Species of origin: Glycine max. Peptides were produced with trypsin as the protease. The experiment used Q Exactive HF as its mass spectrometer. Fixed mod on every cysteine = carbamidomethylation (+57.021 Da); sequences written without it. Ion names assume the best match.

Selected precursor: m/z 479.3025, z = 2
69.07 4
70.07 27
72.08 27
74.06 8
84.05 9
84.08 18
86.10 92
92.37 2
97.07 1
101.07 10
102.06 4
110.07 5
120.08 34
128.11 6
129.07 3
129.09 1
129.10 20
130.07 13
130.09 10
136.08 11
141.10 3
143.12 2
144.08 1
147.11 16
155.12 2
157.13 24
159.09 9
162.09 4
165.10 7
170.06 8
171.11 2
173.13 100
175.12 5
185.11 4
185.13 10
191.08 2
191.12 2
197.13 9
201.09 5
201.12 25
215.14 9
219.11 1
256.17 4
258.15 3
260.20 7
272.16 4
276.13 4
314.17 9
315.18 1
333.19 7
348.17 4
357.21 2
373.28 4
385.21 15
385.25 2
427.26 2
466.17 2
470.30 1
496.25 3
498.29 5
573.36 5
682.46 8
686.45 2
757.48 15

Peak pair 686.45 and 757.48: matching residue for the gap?
gap=71.03; residue=alanine (A); residue mass=71.04

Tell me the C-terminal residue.
Lysine (K).

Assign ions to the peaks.
a2 = 173.13 | L/I immonium = 86.10 | V immonium = 72.08 | b2 = 201.12 | int. AI-CO = 157.13 | y1-H2O = 129.10 | K-NH3 immonium = 84.08 | y1 = 147.11 | y7 = 757.48 | int. AIAE = 385.21 | int. AI = 185.13 | y1-NH3 = 130.09 | int. IAE = 314.17 | E-H2O immonium = 84.05 | a1 = 74.06 | y2 = 260.20 | y5 = 573.36 | int. AE = 201.09 | y3 = 373.28 | b3 = 272.16 | E immonium = 102.06 | int. AIA = 256.17 | y6 = 686.45 | int. VA-CO = 143.12 | int. IAEI = 427.26 | int. VA = 171.11 | precursor-H2O++ = 470.30

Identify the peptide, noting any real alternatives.
TVAIAEILK [0.99]

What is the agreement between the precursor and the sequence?
Using the theoretical m/z of 479.3026, one obtains an error of -0.2 ppm.

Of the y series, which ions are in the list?
y1, y2, y3, y5, y6 and y7.